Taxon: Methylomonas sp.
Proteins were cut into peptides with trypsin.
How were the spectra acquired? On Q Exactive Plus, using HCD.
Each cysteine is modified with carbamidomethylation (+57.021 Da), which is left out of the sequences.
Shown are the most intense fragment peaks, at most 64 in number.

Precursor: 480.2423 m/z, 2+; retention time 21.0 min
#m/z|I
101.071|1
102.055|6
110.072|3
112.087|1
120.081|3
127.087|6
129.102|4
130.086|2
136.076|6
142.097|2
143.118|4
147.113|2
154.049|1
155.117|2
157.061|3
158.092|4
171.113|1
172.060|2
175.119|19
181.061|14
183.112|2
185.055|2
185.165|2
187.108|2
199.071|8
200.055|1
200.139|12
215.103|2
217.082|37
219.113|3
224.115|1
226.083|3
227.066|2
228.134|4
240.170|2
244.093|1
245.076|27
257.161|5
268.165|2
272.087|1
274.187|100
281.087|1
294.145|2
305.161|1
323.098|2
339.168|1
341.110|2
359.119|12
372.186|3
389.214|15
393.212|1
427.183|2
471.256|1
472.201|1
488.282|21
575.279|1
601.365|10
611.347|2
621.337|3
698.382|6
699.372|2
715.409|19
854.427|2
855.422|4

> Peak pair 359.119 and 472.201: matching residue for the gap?
Spacing 113.082 -> leucine or isoleucine (L/I), residue mass 113.084.

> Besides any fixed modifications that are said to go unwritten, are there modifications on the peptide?
No, none to report.

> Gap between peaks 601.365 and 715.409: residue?
The difference is 114.044, which corresponds to asparagine (N), residue mass 114.043.

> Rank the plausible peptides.
DENIVDVR (0.99)

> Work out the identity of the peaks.
102.055 E immonium | 112.087 R-NH3 immonium | 158.092 y1-NH3 | 175.119 y1 | 187.108 int. VD-CO | 200.139 int. NI-CO | 215.103 int. VD | 217.082 a2 | 226.083 int. EN-H2O | 227.066 b2-H2O | 228.134 int. NI | 244.093 int. EN | 245.076 b2 | 257.161 y2-NH3 | 274.187 y2 | 341.110 b3-H2O | 359.119 b3 | 372.186 y3-NH3 | 389.214 y3 | 471.256 y4-NH3 | 472.201 b4 | 488.282 y4 | 601.365 y5 | 698.382 y6-NH3 | 715.409 y6

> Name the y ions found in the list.
y1, y2, y3, y4, y5 and y6.

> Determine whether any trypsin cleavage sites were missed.
Count: 0.

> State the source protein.
Protein HflK (A1332_04455, A0A177LVZ8, Methylomonas methanica), residues 146 to 153 (other genes whose proteins hold it: 4).